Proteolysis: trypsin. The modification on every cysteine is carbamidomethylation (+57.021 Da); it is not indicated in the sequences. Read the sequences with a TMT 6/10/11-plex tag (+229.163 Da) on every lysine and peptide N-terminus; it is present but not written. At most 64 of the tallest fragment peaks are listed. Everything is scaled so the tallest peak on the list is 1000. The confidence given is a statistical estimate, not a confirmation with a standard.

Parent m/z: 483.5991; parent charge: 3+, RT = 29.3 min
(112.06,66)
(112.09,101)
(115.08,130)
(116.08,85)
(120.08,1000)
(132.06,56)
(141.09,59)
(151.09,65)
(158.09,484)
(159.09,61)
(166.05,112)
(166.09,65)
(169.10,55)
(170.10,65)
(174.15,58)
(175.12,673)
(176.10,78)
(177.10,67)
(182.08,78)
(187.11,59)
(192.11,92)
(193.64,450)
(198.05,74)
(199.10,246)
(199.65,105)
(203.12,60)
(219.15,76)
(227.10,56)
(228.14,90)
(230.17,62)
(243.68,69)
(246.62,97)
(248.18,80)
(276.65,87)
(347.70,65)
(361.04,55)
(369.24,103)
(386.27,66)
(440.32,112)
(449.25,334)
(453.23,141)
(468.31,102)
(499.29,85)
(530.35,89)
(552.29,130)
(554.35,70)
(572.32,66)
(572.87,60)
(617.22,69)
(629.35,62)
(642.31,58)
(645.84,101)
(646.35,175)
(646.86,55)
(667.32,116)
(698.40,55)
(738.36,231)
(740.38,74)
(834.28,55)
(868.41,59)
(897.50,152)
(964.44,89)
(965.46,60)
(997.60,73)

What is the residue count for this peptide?
Residues: 10.

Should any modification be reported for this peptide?
No modification to report.

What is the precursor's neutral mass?
The expression (m/z − 1.00728) × 3 evaluates to 1447.775 Da.

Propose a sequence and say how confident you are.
{"RVPEADVFMR": "99%"}

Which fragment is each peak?
112.09 R-17 immonium; 120.08 F immonium; 158.09 y1-17; 175.12 y1; 193.64 b1^2; 230.17 whole tag; 276.65 y4^2; 347.70 b4-17^2; 386.27 b1; 449.25 b6^2; 453.23 y3; 468.31 b2-17; 552.29 y4; 572.32 b8^2; 667.32 y5; 738.36 y6; 897.50 b6; 964.44 y8